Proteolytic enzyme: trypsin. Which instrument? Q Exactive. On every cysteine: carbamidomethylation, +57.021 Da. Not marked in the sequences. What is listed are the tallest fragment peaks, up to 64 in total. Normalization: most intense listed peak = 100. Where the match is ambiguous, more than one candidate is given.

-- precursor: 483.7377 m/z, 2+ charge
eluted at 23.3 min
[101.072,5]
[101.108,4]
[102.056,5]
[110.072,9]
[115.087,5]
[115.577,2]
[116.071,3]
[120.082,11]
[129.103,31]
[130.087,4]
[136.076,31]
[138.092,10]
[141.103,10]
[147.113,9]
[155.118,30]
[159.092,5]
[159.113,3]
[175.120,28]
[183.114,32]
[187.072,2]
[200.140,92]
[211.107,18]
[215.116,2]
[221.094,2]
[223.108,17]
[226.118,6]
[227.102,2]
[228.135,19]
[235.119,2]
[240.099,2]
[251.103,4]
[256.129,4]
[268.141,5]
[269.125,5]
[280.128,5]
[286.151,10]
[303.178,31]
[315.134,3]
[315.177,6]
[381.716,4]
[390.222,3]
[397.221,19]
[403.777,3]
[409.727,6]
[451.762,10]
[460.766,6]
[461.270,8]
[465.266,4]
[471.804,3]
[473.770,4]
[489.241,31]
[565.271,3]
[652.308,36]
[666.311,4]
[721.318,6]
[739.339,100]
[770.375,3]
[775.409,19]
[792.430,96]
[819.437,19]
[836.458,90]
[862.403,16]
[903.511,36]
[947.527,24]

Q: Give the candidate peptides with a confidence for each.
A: NLSYGEQR
Confidence: 99%

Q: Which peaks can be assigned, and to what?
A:
  101.072 Q immonium
  102.056 E immonium
  136.076 Y immonium
  175.120 y1
  200.140 a2
  211.107 b2-NH3
  228.135 b2
  286.151 y2-NH3
  303.178 y2
  315.134 int GEQ
  489.241 y4
  652.308 y5
  739.339 y6